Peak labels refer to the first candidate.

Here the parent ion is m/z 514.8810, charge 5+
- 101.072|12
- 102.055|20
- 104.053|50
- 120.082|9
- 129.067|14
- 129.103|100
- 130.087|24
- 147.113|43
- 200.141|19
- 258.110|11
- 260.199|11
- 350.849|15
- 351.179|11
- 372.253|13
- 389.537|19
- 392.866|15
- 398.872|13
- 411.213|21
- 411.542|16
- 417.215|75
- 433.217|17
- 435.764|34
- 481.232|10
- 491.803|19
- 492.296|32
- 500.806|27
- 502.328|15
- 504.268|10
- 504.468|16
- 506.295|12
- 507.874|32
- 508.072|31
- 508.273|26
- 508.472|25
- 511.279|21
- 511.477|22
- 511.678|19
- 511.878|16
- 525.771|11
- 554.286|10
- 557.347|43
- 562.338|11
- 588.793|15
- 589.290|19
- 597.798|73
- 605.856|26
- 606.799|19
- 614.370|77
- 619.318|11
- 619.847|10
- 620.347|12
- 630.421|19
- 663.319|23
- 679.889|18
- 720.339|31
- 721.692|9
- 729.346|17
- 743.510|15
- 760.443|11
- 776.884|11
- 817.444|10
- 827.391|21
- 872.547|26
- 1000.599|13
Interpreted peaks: y1-H2O (129.103), y10++ (614.370), b11-H2O++ (597.798), immonium M (104.053), y1 (147.113), y9++ (557.347), y8-NH3++ (492.296), b13-H2O++ (720.339), y8++ (500.806), y7 (872.547), y10-NH3++ (605.856), y1-NH3 (130.087), b12-H2O++ (663.319), prec-NH3^5 (511.477), prec-H2O^5 (511.279), a1 (102.055), b11++ (606.799), y8-H2O++ (491.803), prec-NH3^5 isotope (511.678), y5 (630.421), y11++ (679.889), b13++ (729.346), prec-NH3^5 2nd isotope (511.878), y6 (743.510), y4 (502.328), y8 (1000.599), y6++ (372.253), immonium Q (101.072), b14-H2O++ (776.884), y2 (260.199), b2 (258.110), b9-H2O++ (525.771), b10-H2O++ (554.286)
Candidate: EQKPGRKEDGSMNLQEIKELIK [0.99]
Modifications: none | Chemical formula: C109H188N32O37S | Monoisotopic mass: 2569.3534 Da | Error: +5.9 ppm | Matched intensity: 61% | Bonds covered: 11 of 21 | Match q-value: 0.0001

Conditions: The biological source of the sample is Desulfofundulus sp. TPOSR. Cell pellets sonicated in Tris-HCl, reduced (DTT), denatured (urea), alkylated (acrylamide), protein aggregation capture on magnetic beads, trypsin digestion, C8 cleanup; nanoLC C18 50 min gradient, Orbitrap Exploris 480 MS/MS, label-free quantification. Conditions of this sample: strain: TPOSR (DSM 110707); genome: GCF_011393055.1; material: cells; treatment: lactate (20 mM) as electron donor; time: mid-exponential phase. Digested with trypsin. Spectra from Orbitrap Exploris 480, fragmentation method HCD.